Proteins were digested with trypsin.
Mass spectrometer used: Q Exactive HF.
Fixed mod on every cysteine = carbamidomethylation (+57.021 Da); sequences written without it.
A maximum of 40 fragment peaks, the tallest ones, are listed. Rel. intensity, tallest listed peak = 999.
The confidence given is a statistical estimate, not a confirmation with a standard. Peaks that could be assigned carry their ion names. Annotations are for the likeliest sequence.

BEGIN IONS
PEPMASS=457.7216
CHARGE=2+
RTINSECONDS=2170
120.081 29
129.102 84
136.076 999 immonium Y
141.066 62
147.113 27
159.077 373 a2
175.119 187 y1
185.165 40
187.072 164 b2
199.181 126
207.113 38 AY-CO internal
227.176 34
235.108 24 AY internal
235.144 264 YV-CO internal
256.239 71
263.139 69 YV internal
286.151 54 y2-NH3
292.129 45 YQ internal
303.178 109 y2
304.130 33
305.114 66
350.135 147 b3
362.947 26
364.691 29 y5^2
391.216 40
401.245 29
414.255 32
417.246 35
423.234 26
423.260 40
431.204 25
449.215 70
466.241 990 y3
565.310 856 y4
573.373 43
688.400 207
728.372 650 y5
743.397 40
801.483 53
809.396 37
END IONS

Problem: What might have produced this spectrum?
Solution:
1. DAYVYQR (99%)